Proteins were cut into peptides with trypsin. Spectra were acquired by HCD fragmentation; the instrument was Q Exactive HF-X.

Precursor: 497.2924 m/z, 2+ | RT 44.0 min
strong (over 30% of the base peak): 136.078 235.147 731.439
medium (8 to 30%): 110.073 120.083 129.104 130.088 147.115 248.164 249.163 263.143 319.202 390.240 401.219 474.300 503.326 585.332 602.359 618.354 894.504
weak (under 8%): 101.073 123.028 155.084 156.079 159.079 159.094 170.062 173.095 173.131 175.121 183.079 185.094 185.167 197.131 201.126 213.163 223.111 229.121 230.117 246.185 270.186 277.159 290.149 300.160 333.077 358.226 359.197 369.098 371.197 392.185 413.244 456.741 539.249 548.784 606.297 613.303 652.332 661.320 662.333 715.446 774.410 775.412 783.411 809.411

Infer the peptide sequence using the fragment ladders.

The precursor appears at m/z 497.2924 with charge 2+; its neutral mass is 992.570 Da.

Take water plus a proton (19.018) as the start and read the y series from the C-terminus:
y1 147.115: +128.097 = K
y2 248.164: +101.049 = T
y3 319.202: +71.038 = A
y4 390.240: +71.038 = A
y5 503.326: +113.086 = L/I
y6 618.354: +115.028 = D
y7 731.439: +113.085 = L/I
y8 894.504: +163.065 = Y
How far from the last y ion to MH+? 99.07 = V

The match is VYIDLAATK (calculated mass 992.554 Da). Note that the steps do not separate L from I.

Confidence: high, 99%
Ions assigned: 129.104 y1-18, 130.088 y1-17, 136.078 Imm-Y, 147.115 y1, 155.084 internal AT-18, 173.095 internal AT, 201.126 internal ID-28, 229.121 internal ID, 235.147 a2, 248.164 y2, 249.163 internal YI-28, 263.143 b2, 277.159 internal YI, 300.160 internal DLA, 319.202 y3, 371.197 internal DLAA, 390.240 y4, 392.185 internal YID, 413.244 internal IDLA, 503.326 y5, 618.354 y6, 731.439 y7, 894.504 y8
Further peaks fit a co-eluting peptide: LVGLPDPER [z=2] - 175.121 y1, 213.163 b2, 270.186 b3, 401.219 y3, 613.303 y5, 783.411 y7